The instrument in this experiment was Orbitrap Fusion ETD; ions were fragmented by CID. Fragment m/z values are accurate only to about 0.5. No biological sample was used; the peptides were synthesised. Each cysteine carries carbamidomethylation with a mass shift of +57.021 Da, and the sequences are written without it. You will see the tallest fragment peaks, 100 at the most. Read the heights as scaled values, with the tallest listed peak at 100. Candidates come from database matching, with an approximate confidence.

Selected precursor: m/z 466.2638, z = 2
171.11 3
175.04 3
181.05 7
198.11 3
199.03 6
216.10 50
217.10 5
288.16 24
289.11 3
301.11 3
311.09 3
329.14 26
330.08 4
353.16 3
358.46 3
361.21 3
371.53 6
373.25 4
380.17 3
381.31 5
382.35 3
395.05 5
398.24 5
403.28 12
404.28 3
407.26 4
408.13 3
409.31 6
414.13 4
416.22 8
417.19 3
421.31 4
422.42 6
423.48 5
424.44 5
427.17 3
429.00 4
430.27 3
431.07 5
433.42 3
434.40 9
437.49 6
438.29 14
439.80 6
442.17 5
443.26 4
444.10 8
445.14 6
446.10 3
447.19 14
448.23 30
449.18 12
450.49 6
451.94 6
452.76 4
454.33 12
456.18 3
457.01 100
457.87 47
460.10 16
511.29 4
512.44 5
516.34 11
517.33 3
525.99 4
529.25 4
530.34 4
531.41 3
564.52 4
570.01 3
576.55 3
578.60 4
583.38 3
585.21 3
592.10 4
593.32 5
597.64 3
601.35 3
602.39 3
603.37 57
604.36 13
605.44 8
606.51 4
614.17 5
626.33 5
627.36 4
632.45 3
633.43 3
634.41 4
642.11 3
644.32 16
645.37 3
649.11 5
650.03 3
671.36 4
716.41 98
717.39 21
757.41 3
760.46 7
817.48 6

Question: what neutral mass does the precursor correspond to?
930.513 Da, which is the difference m/z − 1.00728 multiplied by 2.

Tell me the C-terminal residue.
The residue is arginine (R).

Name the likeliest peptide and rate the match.
SQLSLDIR
Conf.: firm, 99%

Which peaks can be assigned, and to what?
y1: 175.04
b2-H2O: 198.11
b2-NH3: 199.03
b2: 216.10
y2: 288.16
b3: 329.14
b4-H2O: 398.24
y3: 403.28
y3 M+1: 404.28
b4: 416.22
b4 M+1: 417.19
precursor-H2O²⁺: 457.01
b5-H2O: 511.29
y4: 516.34
y4 M+1: 517.33
b5: 529.25
y5: 603.37
y5 M+1: 604.36
b6-H2O: 626.33
b6: 644.32
b6 M+1: 645.37
y6: 716.41
y6 M+1: 717.39
b7: 757.41

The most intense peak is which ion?
The signal at m/z 457.01 is annotated precursor-H2O²⁺: the whole peptide after loss of water.